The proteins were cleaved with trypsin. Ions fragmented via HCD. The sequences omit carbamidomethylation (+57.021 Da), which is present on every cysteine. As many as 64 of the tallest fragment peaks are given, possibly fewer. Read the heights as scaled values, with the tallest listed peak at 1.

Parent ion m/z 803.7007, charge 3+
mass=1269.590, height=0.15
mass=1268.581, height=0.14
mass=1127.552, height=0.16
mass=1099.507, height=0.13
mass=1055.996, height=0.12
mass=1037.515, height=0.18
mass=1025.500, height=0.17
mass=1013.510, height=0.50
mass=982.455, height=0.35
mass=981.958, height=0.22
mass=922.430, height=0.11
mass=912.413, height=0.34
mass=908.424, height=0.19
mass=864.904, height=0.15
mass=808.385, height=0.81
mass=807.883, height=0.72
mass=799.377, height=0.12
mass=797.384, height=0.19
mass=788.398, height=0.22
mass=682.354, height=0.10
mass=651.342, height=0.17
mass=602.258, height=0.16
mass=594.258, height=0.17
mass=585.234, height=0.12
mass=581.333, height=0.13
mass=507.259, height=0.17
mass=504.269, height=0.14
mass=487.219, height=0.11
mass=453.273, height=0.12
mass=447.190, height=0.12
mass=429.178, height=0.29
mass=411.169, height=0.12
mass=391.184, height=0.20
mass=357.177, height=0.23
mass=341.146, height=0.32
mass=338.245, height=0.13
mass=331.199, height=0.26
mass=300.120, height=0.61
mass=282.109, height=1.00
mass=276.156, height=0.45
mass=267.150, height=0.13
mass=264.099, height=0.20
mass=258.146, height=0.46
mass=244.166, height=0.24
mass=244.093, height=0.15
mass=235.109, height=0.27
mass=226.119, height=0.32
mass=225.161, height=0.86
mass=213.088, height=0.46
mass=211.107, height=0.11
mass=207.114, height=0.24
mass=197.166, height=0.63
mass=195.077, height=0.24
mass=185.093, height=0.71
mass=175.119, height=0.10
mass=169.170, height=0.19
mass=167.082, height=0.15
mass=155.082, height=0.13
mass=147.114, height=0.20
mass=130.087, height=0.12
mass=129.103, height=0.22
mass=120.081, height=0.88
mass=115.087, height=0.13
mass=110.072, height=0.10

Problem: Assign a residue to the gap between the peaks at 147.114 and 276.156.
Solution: The match is glutamate (E): gap 129.042, residue mass 129.043.

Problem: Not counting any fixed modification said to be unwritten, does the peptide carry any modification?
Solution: Yes, the following: deamidation on N18.

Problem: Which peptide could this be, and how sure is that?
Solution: DPSFFSNPQDFNPQHFLN(+0.98)EK, probability 0.99

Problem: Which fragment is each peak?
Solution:
  110.072 Imm-H
  120.081 Imm-F
  129.103 y1-18
  130.087 y1-17
  147.114 y1
  185.093 a2
  195.077 b2-18
  207.114 int SF-28
  213.088 b2
  226.119 int PQ
  235.109 int SF
  244.093 int QD
  258.146 y2-18
  276.156 y2
  282.109 b3-18
  300.120 b3
  341.146 int PQD
  391.184 y3
  429.178 b4-18
  447.190 b4
  504.269 y4
  507.259 y8^2
  594.258 b5
  602.258 int PQDFN
  651.342 y5
  788.398 y6
  799.377 y13-17^2
  807.883 y13^2
  808.385 y13^2 M+1
  864.904 y14^2
  908.424 y15^2
  981.958 y16^2
  982.455 y16^2 M+1
  1013.510 y8
  1127.552 y9

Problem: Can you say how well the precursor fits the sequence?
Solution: Computed m/z 803.6976, giving +3.9 ppm error.

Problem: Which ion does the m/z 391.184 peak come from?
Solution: m/z 391.184 is due to y3, that is, the last 3 residues (NEK), charge 1+.

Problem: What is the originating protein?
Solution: Cytochrome P450 2A6 (CYP2A6, P11509), residues 401 to 420.

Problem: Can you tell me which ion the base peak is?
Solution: Ion: b3-18. m/z: 282.109. Corresponds to the first 3 residues (DPS), charge 1+ after loss of water.